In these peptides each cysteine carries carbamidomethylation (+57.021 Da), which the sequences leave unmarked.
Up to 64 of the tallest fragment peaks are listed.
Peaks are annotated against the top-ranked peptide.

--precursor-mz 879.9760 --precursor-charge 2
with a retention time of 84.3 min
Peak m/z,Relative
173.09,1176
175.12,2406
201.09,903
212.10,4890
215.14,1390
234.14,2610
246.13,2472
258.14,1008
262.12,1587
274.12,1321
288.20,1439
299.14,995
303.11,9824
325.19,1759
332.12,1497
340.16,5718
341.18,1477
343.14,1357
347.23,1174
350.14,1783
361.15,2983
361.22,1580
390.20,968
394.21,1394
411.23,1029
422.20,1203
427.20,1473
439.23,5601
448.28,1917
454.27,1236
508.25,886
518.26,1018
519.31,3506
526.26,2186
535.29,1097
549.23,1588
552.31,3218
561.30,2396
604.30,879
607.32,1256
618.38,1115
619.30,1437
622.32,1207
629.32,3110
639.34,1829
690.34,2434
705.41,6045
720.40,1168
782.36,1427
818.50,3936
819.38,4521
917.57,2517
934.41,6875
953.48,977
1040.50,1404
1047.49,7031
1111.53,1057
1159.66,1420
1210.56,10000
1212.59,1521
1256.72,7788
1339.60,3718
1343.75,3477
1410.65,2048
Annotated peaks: 234.14 -> y2, 347.23 -> y3, 448.28 -> y4, 519.31 -> y5, 618.38 -> y6, 705.41 -> y7, 818.50 -> y8, 917.57 -> y9, 1159.66 -> y11, 1256.72 -> y12, 1343.75 -> y13, 303.11 -> b3, 720.40 -> y14-17^2, 258.14 -> int SVA, 299.14 -> int SPN, 340.16 -> int PNQ, 343.14 -> int CLS-18, 361.15 -> int CLS, 427.20 -> int SPNQ, 439.23 -> int PNQV, 552.31 -> int PNQVI, 639.34 -> int PNQVIS
Best hit: AACLSPNQVISVATLSK
ID confidence: 99%
Precursor mass error: +1.6 ppm
Protein match: Cytosol aminopeptidase domain-containing protein (g.27273, A0A1B6GLC1)
Residues: 290-306
Termini: one end was not made by the enzyme
Residues the ladder does not order: A1-C3, N7-Q8, S16-K17

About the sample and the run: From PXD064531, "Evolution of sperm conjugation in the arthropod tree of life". Sample details: organism: Cuerna striata; material: spermatostyles (pooled from several males); extract: SDS-PAGE gel slice, in-gel tryptic digest; fraction: gel slice 3. Digestion was done with trypsin. The instrument in this experiment was Orbitrap Fusion Lumos.